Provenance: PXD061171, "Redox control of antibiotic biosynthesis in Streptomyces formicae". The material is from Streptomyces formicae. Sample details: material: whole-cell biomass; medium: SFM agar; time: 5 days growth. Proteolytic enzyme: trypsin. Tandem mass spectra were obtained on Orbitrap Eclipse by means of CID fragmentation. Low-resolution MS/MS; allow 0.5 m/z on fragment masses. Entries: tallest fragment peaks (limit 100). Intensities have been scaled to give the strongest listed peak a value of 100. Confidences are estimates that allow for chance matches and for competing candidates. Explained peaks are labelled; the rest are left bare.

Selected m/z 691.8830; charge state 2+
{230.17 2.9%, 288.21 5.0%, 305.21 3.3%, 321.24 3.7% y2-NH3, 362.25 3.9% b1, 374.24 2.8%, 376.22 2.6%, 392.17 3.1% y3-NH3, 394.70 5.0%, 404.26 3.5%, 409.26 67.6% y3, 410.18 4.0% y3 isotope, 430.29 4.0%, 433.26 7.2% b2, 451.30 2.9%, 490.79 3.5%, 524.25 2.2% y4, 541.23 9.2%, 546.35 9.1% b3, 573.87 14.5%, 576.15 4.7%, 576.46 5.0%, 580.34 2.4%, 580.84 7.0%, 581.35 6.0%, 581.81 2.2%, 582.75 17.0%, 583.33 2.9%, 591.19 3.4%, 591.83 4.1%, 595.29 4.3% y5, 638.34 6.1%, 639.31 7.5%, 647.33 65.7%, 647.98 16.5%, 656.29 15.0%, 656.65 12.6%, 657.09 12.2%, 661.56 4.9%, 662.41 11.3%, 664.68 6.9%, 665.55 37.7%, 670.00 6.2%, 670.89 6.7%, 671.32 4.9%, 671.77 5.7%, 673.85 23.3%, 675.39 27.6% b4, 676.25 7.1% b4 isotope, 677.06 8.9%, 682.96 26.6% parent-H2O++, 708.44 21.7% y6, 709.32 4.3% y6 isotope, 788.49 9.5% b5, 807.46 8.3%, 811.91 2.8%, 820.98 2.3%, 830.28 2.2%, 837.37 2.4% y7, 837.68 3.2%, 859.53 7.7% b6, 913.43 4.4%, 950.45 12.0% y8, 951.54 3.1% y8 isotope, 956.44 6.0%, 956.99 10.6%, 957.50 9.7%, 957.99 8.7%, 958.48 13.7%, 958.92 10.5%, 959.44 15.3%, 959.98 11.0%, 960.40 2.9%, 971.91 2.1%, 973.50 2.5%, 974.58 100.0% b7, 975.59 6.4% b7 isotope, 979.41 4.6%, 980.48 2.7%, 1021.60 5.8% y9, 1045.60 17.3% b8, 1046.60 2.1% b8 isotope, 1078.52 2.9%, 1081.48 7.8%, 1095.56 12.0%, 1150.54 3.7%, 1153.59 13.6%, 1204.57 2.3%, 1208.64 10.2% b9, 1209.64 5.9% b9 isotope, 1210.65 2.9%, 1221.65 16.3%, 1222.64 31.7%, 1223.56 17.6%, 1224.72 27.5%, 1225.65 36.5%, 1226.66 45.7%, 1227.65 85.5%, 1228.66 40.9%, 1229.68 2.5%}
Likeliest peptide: (tmtpro)-GALELADAYR
Probability: 99%
Mods: a TMTpro tag on the N-terminus
Elemental formula: C55[13C]7H100N14[15N]2O19
Theoretical neutral mass: 1381.7526 Da
Error: -0.8 ppm
Explained intensity: 31%
Backbone bonds with an ion: 9 of 9
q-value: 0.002
Taxon: Streptomyces formicae
Neutral mass: 1381.751 Da
Order not fixed by the main ion series: none